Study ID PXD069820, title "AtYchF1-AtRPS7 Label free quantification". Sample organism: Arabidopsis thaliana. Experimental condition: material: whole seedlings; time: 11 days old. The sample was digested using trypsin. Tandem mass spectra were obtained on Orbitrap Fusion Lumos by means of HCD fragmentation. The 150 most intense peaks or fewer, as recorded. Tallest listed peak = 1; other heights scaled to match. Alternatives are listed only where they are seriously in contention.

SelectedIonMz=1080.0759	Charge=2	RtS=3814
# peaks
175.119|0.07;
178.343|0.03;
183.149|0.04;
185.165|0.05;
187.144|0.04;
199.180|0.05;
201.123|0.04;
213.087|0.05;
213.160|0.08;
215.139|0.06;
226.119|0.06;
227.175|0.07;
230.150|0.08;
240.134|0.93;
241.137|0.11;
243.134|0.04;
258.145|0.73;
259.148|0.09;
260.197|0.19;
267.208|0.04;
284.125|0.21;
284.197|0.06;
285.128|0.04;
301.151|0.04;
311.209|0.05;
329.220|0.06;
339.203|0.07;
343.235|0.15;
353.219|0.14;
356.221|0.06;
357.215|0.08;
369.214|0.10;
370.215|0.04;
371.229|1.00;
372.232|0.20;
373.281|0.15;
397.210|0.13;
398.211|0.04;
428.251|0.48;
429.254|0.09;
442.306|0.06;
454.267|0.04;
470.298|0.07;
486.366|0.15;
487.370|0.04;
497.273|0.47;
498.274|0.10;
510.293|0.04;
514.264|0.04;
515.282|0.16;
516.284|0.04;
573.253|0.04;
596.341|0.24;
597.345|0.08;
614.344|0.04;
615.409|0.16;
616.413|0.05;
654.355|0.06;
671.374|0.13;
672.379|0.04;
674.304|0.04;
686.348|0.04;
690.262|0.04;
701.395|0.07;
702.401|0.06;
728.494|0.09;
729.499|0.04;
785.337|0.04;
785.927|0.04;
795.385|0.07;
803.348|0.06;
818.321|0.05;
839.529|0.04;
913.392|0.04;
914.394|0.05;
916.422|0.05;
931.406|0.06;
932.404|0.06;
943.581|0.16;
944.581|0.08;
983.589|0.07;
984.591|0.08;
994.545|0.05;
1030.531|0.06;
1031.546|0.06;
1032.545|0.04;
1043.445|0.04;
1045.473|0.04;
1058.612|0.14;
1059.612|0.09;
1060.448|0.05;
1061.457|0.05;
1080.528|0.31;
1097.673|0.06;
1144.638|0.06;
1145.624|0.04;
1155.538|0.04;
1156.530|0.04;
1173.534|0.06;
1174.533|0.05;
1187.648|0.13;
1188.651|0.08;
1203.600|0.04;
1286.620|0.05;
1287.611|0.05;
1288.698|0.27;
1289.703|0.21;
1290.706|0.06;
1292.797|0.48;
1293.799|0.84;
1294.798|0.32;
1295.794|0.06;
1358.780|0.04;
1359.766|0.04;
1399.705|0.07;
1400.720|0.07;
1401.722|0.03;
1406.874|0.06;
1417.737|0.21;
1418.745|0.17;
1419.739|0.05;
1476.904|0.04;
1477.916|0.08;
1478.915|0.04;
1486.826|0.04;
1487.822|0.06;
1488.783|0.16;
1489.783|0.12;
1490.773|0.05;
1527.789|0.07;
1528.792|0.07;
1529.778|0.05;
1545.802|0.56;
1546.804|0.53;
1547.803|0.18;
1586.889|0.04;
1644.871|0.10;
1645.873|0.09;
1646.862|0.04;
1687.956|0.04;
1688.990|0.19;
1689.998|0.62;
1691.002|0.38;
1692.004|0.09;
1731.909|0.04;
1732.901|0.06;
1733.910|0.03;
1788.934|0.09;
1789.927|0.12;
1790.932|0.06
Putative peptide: (carb)-TILGSVGAETEDSQIELLLK
Probability correct: 90%
Runners-up: none
Elemental formula: C93H159N23O35; Calculated mass: 2158.1369 Da; Mass error: +0.2 ppm; Intensity explained: 59%; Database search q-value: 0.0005; Neutral mass: 2158.137 Da; Residues whose order the peaks leave open: T1-I2, S13-Q14, L19-K20
What each peak is:
  199.18 internal-IL-CO
  215.14 internal-IE-CO
  227.18 internal-IL
  230.15 a2
  240.13 b2-H2O
  241.14 b2-H2O 13C
  243.13 internal-IE
  258.15 b2
  259.15 b2 13C
  260.20 y2
  284.20 internal-ILG
  301.15 internal-GSVG
  343.24 a3
  353.22 b3-H2O
  356.22 internal-IEL
  357.22 internal-LGSV
  371.23 b3
  372.23 b3 13C
  373.28 y3
  428.25 b4
  429.25 b4 13C
  486.37 y4
  487.37 y4 13C
  497.27 b5-H2O
  498.27 b5-H2O 13C
  515.28 b5
  516.28 b5 13C
  596.34 b6-H2O
  597.35 b6-H2O 13C
  615.41 y5
  616.41 y5 13C
  671.37 b7
  672.38 b7 13C
  728.49 y6
  729.50 y6 13C
  839.53 y7-NH3
  943.58 y8
  944.58 y8 13C
  1058.61 y9
  1059.61 y9 13C
  1187.65 y10
  1188.65 y10 13C
  1288.70 y11
  1289.70 y11 13C
  1290.71 y11 13C2
  1417.74 y12
  1418.75 y12 13C
  1419.74 y12 13C2
  1488.78 y13
  1489.78 y13 13C
  1527.79 y14-H2O
  1528.79 y14-H2O 13C
  1545.80 y14
  1546.80 y14 13C
  1547.80 y14 13C2
  1644.87 y15
  1645.87 y15 13C
  1731.91 y16
  1732.90 y16 13C
  1733.91 y16 13C2
  1788.93 y17
  1789.93 y17 13C
  1790.93 y17 13C2